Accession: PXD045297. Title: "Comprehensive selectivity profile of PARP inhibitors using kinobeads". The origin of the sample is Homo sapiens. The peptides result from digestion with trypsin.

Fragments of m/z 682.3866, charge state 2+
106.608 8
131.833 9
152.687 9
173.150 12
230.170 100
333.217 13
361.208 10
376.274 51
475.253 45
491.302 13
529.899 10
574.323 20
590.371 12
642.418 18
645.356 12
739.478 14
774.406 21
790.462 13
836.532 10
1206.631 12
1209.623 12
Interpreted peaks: {"intact tag": 230.170, "a1": 333.217, "b1": 361.208, "y1": 376.274, "b2": 475.253, "y2": 491.302, "b3": 574.323, "y3": 590.371, "b4": 645.356, "b5": 774.406, "y5": 790.462}
Putative peptide: (+229.16)-MNVAEVDK(+229.16), probability 99%
PTMs: a TMT 6/10/11-plex tag on the N-terminus and a TMT 6/10/11-plex tag on K8 | Theoretical neutral mass: 1362.7583 Da | Mass error: +0.3 ppm | Bond coverage: 7 of 7 | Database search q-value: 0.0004 | Protein match: Small ribosomal subunit protein eS21 (RPS21, P63220) | Residues: 34-41 | Protein's organism: Homo sapiens | Observed mass: 1362.759 Da | Residues whose order the peaks leave open: none